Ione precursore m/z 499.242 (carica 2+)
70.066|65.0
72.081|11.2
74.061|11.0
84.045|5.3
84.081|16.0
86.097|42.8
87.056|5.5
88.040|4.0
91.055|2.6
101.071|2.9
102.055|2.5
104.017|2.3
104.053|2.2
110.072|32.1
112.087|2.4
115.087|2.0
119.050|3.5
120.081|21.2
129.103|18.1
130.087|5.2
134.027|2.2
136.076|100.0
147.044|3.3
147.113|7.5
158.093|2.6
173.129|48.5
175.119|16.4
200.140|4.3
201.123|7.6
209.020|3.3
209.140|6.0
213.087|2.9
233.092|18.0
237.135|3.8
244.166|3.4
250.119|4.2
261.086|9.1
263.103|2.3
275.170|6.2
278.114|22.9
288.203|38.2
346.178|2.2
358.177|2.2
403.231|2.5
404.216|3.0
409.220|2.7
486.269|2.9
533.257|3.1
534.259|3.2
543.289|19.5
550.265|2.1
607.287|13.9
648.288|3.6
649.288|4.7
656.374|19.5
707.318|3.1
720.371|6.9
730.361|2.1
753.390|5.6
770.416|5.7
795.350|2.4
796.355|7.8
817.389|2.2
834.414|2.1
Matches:
  YNLGM[Oxidation]DLR: 0.99
Modified residues: oxidation on M5
Formula: C42H68N12O14S
Intensity explained: 47%
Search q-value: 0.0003
Observed mass: 996.469 Da
Order taken from the database: none
Assignments: {"86.097": "immonium L/I", "87.056": "immonium N", "88.040": "immonium D", "104.053": "immonium M", "112.087": "immonium R-NH3", "136.076": "immonium Y", "158.093": "y1-NH3", "175.119": "y1", "250.119": "a2", "261.086": "b2-NH3", "278.114": "b2", "288.203": "y2", "403.231": "y3", "486.269": "y4-CH4SO", "543.289": "y5-CH4SO", "550.265": "y4", "607.287": "y5", "656.374": "y6-CH4SO", "720.371": "y6", "770.416": "y7-CH4SO", "817.389": "y7-NH3", "834.414": "y7"}
Probably mixed in: SLFDEEGAK (2+), giving y1 147.113, b2 201.123, y3 275.170, y4 404.216, y5 533.257, y6 648.288, y7 795.350

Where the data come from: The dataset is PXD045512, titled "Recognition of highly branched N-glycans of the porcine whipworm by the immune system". Species: Trichuris suis. Protease for the digest: trypsin. The data come from Q Exactive.